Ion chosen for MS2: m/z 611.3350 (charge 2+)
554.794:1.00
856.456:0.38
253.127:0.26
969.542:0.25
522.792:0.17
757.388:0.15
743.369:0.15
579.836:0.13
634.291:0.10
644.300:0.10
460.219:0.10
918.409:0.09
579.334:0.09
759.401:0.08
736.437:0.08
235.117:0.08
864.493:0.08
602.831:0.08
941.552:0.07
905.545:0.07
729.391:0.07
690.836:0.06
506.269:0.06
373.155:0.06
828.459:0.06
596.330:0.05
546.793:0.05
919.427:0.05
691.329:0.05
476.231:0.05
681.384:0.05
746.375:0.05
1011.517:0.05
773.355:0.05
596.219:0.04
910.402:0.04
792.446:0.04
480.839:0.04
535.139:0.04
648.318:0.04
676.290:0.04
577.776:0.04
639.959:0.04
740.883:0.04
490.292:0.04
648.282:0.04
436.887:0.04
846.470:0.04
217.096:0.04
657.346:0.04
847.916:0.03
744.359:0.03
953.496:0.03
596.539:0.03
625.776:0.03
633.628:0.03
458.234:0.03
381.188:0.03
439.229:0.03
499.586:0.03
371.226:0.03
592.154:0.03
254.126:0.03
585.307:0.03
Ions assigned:
mz,ion
235.117,y2-H2O+
253.127,y2+
371.226,internal-TGIV
373.155,internal-PM[Oxidation]GA
506.269,y10++
522.792,y11-CH4SO++
554.794,y11++
579.334,precursor-CH4SO++
579.836,precursor-CH4SO++ iso1
602.831,precursor-NH3++
644.300,b7+
729.391,a8+
736.437,y7+
757.388,b8+
828.459,a9+
846.470,y9-H2O+
856.456,b9+
864.493,y9+
905.545,b10-CH4SO+
941.552,a10+
969.542,b10+
1011.517,y10+
Top candidate: IPM[Oxidation]GATGIVIPH
Est. probability: 0.99
Modified residues: oxidation on M3 | Molecular formula: C55H92N14O15S | Mass error: -2.7 ppm | Share of listed intensity explained: 63% | Backbone bonds with an ion: 8 of 11 | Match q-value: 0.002 | Protein: Major capsid protein (14, Q9B0A7) | Location: 47-58 | Organism: Mycobacterium phage | Stretches of unproven order: G4-A5, T6-G7, P11-H12

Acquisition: The biological source of the sample is Mycobacterium phage Bxb1. Recorded for this sample: material: purified phage particles; extract: SDS lysate, S-trap tryptic digest. Proteins were proteolysed with trypsin. Instrument for these spectra: timsTOF Pro 2.